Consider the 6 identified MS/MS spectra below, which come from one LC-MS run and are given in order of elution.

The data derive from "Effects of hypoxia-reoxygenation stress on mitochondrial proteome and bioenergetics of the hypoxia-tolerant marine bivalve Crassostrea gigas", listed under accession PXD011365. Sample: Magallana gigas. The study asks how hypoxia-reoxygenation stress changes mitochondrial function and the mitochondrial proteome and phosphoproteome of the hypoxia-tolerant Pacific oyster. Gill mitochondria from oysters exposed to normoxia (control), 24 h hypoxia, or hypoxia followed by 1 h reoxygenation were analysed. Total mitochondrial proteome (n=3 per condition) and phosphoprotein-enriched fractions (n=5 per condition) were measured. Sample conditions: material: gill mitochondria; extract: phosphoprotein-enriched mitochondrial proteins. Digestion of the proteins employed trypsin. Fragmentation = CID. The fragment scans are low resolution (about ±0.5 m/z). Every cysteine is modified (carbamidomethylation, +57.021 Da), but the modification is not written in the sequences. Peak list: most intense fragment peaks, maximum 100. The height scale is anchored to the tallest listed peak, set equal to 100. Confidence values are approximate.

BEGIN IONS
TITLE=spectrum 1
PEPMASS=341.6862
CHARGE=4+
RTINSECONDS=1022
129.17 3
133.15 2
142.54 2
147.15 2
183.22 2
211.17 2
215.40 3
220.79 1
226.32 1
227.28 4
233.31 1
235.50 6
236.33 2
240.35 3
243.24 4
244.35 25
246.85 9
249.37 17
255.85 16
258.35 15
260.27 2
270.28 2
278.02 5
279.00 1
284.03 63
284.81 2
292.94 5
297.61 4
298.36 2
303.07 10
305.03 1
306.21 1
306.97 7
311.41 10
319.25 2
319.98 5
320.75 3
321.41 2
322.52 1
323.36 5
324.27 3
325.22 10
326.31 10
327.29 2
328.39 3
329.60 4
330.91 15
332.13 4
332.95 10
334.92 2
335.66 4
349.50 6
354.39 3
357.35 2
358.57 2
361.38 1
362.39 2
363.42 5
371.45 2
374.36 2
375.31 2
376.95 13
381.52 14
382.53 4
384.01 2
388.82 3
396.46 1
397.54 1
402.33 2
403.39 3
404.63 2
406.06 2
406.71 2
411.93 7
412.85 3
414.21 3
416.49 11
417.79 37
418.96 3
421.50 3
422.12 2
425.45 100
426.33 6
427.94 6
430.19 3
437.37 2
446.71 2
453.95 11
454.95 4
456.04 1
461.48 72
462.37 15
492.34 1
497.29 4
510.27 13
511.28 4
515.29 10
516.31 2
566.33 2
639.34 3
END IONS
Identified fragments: 284.03 is y2, 510.27 is y4, 255.85 is y4++, 639.34 is y5, 376.95 is y6++, 425.45 is y7++, 453.95 is y8++, 303.07 is y8+++, 417.79 is y11+++, 515.29 is b5, 258.35 is b5++, 511.28 is y4 iso1, 516.31 is b5 iso1
Likeliest peptide: LKDTGPIEPEHK
Posterior probability: 99%
Calculated monoisotopic mass: 1362.7143 Da
Cleavages seen: 7 of 11
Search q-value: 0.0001
Order not shown by the fragments: K2-T4, P9-E10, H11-K12

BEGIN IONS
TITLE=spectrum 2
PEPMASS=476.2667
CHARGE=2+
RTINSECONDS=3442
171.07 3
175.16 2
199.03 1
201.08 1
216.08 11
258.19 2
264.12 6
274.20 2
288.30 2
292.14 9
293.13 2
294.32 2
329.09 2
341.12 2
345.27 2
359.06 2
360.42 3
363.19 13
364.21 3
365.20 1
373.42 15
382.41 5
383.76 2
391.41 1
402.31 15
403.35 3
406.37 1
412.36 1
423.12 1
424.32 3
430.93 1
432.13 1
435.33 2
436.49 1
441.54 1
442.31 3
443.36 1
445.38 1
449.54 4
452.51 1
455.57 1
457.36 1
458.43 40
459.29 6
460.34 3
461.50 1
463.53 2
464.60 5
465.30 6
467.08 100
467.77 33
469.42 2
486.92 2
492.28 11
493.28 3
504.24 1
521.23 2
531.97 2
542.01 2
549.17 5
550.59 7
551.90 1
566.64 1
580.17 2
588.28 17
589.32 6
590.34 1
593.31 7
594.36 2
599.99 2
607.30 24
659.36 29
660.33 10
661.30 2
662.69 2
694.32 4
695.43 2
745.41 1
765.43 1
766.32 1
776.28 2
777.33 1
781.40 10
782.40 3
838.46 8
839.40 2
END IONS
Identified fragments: 492.28 is y4, 593.31 is y5, 694.32 is y6, 781.40 is y7, 838.46 is y8, 171.07 is b2, 341.12 is b4-H2O, 442.31 is b5-H2O, 467.08 is p-H2O++, 443.36 is b5-H2O iso1, 493.28 is y4 iso1, 594.36 is y5 iso1, 695.43 is y6 iso1, 782.40 is y7 iso1, 839.40 is y8 iso1
Likeliest peptide: IGSTTGFLR
Posterior probability: 98%
Calculated monoisotopic mass: 950.5185 Da
Cleavages seen: 5 of 8
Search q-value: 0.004
Order not shown by the fragments: G6-R9

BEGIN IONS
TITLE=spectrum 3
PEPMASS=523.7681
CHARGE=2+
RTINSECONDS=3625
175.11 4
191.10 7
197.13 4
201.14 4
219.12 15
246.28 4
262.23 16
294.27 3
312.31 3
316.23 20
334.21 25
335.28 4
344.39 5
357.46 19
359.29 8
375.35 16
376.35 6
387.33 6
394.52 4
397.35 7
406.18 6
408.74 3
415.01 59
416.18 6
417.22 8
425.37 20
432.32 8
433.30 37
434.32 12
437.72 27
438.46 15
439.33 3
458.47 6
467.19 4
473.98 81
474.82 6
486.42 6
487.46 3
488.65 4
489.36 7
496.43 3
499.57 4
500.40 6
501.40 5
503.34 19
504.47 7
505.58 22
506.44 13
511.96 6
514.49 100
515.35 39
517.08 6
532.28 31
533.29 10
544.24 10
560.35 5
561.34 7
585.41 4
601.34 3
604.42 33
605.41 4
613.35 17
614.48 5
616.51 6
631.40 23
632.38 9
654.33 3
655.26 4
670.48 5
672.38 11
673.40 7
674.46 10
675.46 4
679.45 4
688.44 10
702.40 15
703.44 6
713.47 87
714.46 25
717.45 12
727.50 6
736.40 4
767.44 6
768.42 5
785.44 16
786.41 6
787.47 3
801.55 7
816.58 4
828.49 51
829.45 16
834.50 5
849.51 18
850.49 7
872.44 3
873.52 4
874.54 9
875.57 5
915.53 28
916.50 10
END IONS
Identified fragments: 175.11 is y1, 262.23 is y2, 375.35 is y3, 503.34 is y4, 616.51 is y5, 713.47 is y6, 357.46 is y6++, 828.49 is y7, 415.01 is y7++, 915.53 is y8, 219.12 is b2, 334.21 is b3, 544.24 is b5, 672.38 is b6, 785.44 is b7, 872.44 is b8, 201.14 is b2-H2O, 316.23 is b3-H2O, 654.33 is b6-H2O, 767.44 is b7-H2O, 191.10 is a2, 514.49 is p-H2O++, 376.35 is y3 iso1, 504.47 is y4 iso1, 714.46 is y6 iso1, 786.41 is b7 iso1, 829.45 is y7 iso1, 916.50 is y8 iso1
Likeliest peptide: MSDPIQISR
Posterior probability: 99%
Calculated monoisotopic mass: 1045.5226 Da
Cleavages seen: 8 of 8
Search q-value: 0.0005
Order not shown by the fragments: none

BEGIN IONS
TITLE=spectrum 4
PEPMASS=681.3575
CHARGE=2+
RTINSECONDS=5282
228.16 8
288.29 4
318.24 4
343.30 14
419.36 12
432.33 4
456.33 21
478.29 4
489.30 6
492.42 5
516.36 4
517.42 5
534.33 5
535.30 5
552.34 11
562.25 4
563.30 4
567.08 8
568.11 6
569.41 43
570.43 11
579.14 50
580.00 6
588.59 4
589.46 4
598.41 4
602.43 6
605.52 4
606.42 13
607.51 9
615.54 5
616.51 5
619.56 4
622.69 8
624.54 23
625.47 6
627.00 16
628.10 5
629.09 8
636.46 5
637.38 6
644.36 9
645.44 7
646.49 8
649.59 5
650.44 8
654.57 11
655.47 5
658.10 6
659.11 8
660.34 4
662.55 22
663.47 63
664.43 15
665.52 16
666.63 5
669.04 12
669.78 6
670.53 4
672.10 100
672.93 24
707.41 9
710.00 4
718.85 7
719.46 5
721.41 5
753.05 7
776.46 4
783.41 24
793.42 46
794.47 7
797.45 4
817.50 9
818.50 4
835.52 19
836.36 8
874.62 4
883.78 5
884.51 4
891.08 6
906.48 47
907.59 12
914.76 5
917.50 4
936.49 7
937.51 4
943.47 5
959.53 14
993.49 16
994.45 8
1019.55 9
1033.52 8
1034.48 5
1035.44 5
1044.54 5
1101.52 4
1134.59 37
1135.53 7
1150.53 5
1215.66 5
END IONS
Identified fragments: 318.24 is y3, 419.36 is y4, 579.14 is y5, 793.42 is y7, 906.48 is y8, 1019.55 is y9, 1134.59 is y10, 624.54 is y11++, 228.16 is b2, 343.30 is b3, 456.33 is b4, 569.41 is b5, 783.41 is b7, 943.47 is b8, 1044.54 is b9, 1101.52 is b10, 1215.66 is b11, 562.25 is y5-NH3, 776.46 is y7-NH3, 552.34 is b5-NH3, 665.52 is b6-NH3, 672.10 is p-H2O++, 570.43 is b5 iso1, 580.00 is y5 iso1, 666.63 is b6-NH3 iso1, 794.47 is y7 iso1, 907.59 is y8 iso1, 1135.53 is y10 iso1
Likeliest peptide: NIDILITCTGNK
Posterior probability: 99%
Calculated monoisotopic mass: 1360.7021 Da
Cleavages seen: 10 of 11
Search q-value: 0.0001
Order not shown by the fragments: I6-T7

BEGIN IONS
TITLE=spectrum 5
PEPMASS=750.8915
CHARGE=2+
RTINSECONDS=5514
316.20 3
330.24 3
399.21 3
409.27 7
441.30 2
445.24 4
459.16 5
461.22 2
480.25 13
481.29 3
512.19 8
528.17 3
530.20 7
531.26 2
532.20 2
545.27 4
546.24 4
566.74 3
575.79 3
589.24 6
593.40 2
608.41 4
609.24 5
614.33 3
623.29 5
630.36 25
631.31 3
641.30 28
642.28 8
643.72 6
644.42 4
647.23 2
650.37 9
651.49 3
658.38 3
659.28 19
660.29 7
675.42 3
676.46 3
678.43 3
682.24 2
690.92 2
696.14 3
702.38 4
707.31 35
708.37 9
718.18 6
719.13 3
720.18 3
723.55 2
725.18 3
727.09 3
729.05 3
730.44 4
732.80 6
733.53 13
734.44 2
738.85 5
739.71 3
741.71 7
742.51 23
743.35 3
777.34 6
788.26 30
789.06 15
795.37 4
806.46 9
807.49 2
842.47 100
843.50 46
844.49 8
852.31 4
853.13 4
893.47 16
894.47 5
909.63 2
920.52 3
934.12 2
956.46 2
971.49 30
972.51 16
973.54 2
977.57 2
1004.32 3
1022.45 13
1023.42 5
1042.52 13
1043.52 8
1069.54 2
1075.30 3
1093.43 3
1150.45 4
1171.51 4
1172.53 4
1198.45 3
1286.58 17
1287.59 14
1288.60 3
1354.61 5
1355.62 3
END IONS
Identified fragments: 545.27 is y5, 658.38 is y6, 842.47 is y8, 971.49 is y9, 1042.52 is y10, 1171.51 is y11, 1286.58 is y12, 330.24 is b3, 459.16 is b4, 530.20 is b5, 659.28 is b6, 956.46 is b9, 1069.54 is b10, 1198.45 is b11, 1354.61 is b13, 512.19 is b5-H2O, 641.30 is b6-H2O or y6-NH3, 531.26 is b5 iso1, 660.29 is b6 iso1, 843.50 is y8 iso1, 972.51 is y9 iso1, 1043.52 is y10 iso1, 1287.59 is y12 iso1, 1355.62 is b13 iso1
Likeliest peptide: TIDEAEPSLLEGVK
Posterior probability: 99%
Calculated monoisotopic mass: 1499.7719 Da
Cleavages seen: 10 of 13
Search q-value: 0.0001
Order not shown by the fragments: T1-I2, P7-S8, G12-V13

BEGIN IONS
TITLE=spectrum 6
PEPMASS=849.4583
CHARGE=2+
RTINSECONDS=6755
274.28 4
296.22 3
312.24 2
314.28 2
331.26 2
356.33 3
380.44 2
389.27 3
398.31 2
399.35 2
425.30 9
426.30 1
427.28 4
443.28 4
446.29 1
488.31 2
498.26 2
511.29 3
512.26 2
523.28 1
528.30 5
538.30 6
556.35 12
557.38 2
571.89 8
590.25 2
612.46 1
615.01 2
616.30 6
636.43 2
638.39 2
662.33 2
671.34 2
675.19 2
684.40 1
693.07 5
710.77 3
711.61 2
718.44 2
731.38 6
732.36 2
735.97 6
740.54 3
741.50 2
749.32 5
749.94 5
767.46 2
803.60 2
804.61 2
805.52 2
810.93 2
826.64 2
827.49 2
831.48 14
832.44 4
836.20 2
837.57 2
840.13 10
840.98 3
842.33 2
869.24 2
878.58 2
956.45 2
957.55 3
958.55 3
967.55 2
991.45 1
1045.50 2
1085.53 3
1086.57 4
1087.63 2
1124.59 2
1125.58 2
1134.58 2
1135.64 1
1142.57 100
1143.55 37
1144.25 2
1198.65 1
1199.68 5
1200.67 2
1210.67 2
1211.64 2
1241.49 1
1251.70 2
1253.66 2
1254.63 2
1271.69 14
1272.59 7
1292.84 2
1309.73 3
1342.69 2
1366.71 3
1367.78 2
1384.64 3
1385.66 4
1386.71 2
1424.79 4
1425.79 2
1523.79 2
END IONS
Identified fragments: 274.28 is y2, 389.27 is y3, 488.31 is y4, 616.30 is y5, 731.38 is y6, 958.55 is y8, 1045.50 is y9, 1142.57 is y10, 571.89 is y10++, 1271.69 is y11, 1384.64 is y12, 314.28 is b3, 427.28 is b4, 556.35 is b5, 967.55 is b9, 1210.67 is b11, 1309.73 is b12, 1424.79 is b13, 1124.59 is y10-H2O, 1253.66 is y11-H2O, 1366.71 is y12-H2O, 296.22 is b3-H2O, 538.30 is b5-H2O, 528.30 is a5, 840.13 is p-H2O++, 557.38 is b5 iso1, 732.36 is y6 iso1, 1143.55 is y10 iso1, 1211.64 is b11 iso1, 1272.59 is y11 iso1, 1425.79 is b13 iso1
Likeliest peptide: LSLLEPSNLDQVDVR
Posterior probability: 99%
Calculated monoisotopic mass: 1696.8996 Da
Cleavages seen: 10 of 14
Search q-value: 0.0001
Order not shown by the fragments: L1-L3, N8-L9, V14-R15